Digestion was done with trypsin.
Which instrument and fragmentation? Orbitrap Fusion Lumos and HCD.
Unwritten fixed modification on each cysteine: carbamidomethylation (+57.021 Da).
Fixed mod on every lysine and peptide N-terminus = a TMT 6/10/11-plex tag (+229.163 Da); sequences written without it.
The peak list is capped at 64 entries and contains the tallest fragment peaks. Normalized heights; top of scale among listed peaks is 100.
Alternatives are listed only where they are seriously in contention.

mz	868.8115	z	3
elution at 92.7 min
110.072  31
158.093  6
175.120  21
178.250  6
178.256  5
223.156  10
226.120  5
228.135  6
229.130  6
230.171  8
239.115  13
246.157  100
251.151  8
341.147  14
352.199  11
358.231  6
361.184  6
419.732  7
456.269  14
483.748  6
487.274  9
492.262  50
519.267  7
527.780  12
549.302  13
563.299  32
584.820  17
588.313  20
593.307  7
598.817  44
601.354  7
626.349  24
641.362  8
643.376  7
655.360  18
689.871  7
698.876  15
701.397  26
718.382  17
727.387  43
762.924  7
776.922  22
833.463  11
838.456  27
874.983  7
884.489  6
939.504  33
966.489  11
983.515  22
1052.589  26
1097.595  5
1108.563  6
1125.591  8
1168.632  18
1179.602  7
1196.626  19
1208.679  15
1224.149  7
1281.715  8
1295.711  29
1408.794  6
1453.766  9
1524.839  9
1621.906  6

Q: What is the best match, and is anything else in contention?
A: QERPQDAAAISGVLTHINLDAR
Reliability: confident, 99%
Runners-up: none found

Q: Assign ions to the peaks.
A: 110.07 -> imm H, 158.09 -> y1-NH3, 175.12 -> y1, 223.16 -> int HI-CO, 226.12 -> int PQ, 228.14 -> int IN, 229.13 -> y2-NH3, 230.17 -> cleaved tag, 239.12 -> int TH, 246.16 -> y2, 251.15 -> int HI, 341.15 -> int PQD, 352.20 -> int LTH, 358.23 -> b1, 361.18 -> y3, 419.73 -> y7++, 483.75 -> b6-NH3++, 487.27 -> b2, 492.26 -> b6++, 519.27 -> b7-NH3++, 527.78 -> b7++, 563.30 -> b8++, 588.31 -> y5, 598.82 -> b9++, 626.35 -> b3-NH3, 643.38 -> b3, 655.36 -> b10++, 689.87 -> b11-H2O++, 698.88 -> b11++, 701.40 -> y6, 718.38 -> b12-H2O++, 727.39 -> b12++, 776.92 -> b13++, 833.46 -> b14++, 838.46 -> y7, 874.98 -> b15-H2O++, 939.50 -> y8, 966.49 -> b6-NH3, 983.52 -> b6, 1052.59 -> y9, 1097.60 -> a8, 1108.56 -> b8-NH3, 1125.59 -> b8, 1168.63 -> a9, 1179.60 -> b9-NH3, 1196.63 -> b9, 1208.68 -> y11, 1295.71 -> y12, 1408.79 -> y13, 1453.77 -> b12, 1621.91 -> y16